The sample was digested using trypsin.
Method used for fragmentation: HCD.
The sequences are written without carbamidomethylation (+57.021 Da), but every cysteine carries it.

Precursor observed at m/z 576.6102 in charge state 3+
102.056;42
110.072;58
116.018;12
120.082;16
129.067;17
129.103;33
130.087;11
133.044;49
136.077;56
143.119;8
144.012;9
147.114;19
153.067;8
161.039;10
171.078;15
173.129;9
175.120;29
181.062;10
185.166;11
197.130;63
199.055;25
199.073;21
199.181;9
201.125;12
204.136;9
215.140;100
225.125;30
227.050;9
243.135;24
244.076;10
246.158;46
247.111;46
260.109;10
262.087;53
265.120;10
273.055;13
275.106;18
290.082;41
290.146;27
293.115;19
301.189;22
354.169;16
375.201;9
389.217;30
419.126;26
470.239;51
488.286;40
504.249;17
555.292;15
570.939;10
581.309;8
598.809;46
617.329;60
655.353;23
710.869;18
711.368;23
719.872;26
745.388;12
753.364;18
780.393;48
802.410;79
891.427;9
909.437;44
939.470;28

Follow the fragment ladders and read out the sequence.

The neutral mass is 1726.809 Da for the 3+ precursor at m/z 576.6102.

From the C-terminus, the y series, with water plus one proton (19.018) as its origin:
y1 175.120: +156.102 = R
y2 246.158: +71.038 = A
y3 375.201: +129.043 = E
y4 504.249: +129.048 = maybe E
y5 617.329: +113.080 = L/I
y6 745.388: +128.059 = Q
y7 802.410: +57.022 = G
y8 939.470: +137.060 = H
Mass difference, last y ion to MH+: 788.35 = residues left unassigned

b ladder, read from the N-terminal end, beginning with a proton (1.007):
b2 290.082: +289.075 = a gap (could be C(+57.02) + E, in either order)
b3 419.126: +129.044 = E

From b 419.126, y 939.470 and the neutral mass: 370.23 = residues left unassigned

These singly charged ions give only part of the sequence: {289.075}E{370.23}HGQL{129.048}EAR. Any L could be I.

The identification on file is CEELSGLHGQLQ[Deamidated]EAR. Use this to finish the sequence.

289.075 Da is C[Carbamidomethyl]E, whose residues add up to 289.073.
370.23 Da is LSGL, whose residues add up to 370.222.
129.048 Da is Q[Deamidated], whose residues add up to 129.043.
The peptide's calculated mass is 1726.794 Da.

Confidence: 0.99
Assignments: 102.056 Imm-E; 110.072 Imm-H; 133.044 a1+; 173.129 internal LS-CO; 175.120 y1+; 201.125 internal LS; 215.140 internal EL-CO; 225.125 internal EL-H2O; 243.135 internal EL; 246.158 y2+; 262.087 a2+; 290.082 b2+; 375.201 y3+; 419.126 b3+; 470.239 y8++; 504.249 y4+; 555.292 y10++; 570.939 p-NH3+++; 598.809 y11++; 617.329 y5+; 655.353 y12++; 710.869 y13-H2O++; 711.368 y13-H2O++ isotope; 719.872 y13++; 745.388 y6+; 802.410 y7+; 939.470 y8+